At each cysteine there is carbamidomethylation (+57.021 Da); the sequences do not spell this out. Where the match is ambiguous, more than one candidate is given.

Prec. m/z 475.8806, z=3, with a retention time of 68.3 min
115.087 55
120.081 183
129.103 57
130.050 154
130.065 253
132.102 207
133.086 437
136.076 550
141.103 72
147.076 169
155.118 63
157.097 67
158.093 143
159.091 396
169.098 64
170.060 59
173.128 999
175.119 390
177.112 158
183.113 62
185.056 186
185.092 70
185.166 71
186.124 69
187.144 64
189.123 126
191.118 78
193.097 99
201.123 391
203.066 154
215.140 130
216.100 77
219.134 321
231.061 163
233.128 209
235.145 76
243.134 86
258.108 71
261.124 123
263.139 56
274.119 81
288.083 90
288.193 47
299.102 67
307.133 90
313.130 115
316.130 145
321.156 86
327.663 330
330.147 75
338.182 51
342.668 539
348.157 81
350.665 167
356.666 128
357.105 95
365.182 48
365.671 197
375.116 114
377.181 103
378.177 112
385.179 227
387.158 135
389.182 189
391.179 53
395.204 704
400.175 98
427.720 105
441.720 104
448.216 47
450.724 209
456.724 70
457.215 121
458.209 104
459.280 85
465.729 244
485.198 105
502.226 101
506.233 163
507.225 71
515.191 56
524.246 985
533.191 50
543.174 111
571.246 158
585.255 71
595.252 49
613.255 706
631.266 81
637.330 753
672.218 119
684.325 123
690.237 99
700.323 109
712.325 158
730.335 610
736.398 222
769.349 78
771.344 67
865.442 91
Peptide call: DDGSWEVIEGYR (very high, 99%)
Modified residues: none
Elemental formula: C62H88N16O23
Calculated monoisotopic mass: 1424.6208 Da
Error: -0.6 ppm
Bonds covered: 10 of 11
Ions assigned: immonium Y = 136.08 | y1-NH3 = 158.09 | immonium W = 159.09 | y1 = 175.12 | a2 = 203.07 | b2 = 231.06 | b3 = 288.08 | y2-NH3 = 321.16 | y2 = 338.18 | b4-H2O = 357.11 | b4 = 375.12 | y3-NH3 = 378.18 | y3 = 395.20 | internal SWEV = 502.23 | y4-H2O = 506.23 | y4-NH3 = 507.23 | y4 = 524.25 | y5 = 637.33 | b6 = 690.24 | y6 = 736.40 | y7 = 865.44

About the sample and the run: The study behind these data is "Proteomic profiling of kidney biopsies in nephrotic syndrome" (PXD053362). Sampled organism(s): Homo sapiens. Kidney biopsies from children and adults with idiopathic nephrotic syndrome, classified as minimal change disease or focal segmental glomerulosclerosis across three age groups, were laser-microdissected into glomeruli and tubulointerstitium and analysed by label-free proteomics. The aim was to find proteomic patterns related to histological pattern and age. Digestion enzyme: trypsin. Instrument: Orbitrap Exploris 480 (fragmentation by HCD).